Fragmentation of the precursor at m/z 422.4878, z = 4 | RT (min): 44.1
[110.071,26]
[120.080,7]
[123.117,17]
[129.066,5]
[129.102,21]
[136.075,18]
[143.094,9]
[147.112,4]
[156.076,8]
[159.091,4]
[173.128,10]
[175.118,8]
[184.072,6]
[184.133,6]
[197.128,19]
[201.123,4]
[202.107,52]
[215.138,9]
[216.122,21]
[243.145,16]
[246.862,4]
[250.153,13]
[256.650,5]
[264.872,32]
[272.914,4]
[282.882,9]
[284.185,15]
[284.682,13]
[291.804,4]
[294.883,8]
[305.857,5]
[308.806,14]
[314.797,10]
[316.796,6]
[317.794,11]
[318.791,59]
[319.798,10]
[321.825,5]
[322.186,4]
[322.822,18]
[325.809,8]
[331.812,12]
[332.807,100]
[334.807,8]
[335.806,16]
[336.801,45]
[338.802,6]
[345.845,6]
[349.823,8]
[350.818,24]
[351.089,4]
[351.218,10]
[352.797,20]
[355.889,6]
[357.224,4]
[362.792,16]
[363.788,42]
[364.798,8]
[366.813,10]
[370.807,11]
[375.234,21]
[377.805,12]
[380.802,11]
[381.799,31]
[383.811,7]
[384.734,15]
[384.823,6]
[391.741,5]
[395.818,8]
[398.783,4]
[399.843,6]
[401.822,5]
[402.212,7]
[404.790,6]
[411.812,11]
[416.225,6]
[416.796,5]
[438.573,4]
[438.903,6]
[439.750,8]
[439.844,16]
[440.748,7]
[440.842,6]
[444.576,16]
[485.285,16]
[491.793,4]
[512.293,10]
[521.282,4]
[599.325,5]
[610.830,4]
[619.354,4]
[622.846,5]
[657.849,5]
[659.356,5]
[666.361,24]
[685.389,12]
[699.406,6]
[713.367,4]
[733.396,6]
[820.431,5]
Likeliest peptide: EIISIRVYNSHSLR
Estimated probability: 0.90
Modified residues: none; Molecular formula: C74H123N23O22; Matched intensity: 13%; Bonds covered: 7 of 13; From protein: Myoferlin (MYOF, Q9NZM1); Species: Homo sapiens; Measured neutral mass: 1685.922 Da; Order taken from the database: E1-I3, I5-Y8, S12-L13
Peaks accounted for: immonium H 110.071 | immonium Y 136.075 | y1+ 175.118 | a2+ 215.138 | y4++ 256.650 | y3-H2O+ 357.224 | y3+ 375.234 | y11+++ 444.576 | y4+ 512.293 | y5+ 599.325 | y10++ 622.846 | y11-NH3++ 657.849 | y11++ 666.361 | y6+ 713.367

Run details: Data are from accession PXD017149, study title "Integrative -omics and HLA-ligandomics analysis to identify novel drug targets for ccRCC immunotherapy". Organism: Homo sapiens. Sample conditions: material: tumor tissue; clinical group: clear cell renal cell carcinoma; extract: HLA class II peptides (Tü39 and L243 immunoprecipitation). Enzyme field: none; sample not digested. Recorded with HCD fragmentation (instrument: LTQ Orbitrap).